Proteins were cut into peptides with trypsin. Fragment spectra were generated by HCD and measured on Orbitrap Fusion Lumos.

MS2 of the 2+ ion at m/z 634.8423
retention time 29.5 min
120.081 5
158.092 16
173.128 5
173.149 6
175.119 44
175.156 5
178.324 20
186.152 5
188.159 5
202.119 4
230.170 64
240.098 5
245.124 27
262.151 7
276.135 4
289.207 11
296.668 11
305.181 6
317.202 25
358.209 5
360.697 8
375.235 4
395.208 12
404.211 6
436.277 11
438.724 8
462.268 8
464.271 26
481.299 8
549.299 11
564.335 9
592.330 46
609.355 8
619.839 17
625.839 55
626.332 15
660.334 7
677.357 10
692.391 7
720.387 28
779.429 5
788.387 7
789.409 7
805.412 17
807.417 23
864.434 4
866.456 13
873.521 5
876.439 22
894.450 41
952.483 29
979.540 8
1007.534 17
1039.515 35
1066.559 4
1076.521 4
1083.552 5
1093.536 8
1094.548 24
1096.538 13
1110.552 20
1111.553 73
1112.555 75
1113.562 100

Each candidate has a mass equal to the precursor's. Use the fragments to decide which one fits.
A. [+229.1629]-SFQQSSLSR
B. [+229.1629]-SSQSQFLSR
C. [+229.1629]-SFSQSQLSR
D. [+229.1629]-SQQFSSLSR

Answer: A

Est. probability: 99%
Labelled peaks:
- 120.081: imm(F)
- 158.092: y1-NH3
- 175.119: y1
- 230.170: cleaved tag
- 245.124: y2-NH3
- 262.151: y2
- 276.135: internal FQ
- 289.207: a1
- 317.202: b1
- 358.209: y3-NH3
- 375.235: y3
- 436.277: a2
- 462.268: y4
- 464.271: b2
- 549.299: y5
- 564.335: a3
- 592.330: b3
- 625.839: p-H2O++
- 626.332: p-NH3++
- 660.334: y6-NH3
- 677.357: y6
- 692.391: a4
- 720.387: b4
- 779.429: a5
- 788.387: y7-NH3
- 789.409: b5-H2O
- 805.412: y7
- 807.417: b5
- 866.456: a6
- 876.439: b6-H2O
- 894.450: b6
- 952.483: y8
- 979.540: a7
- 1007.534: b7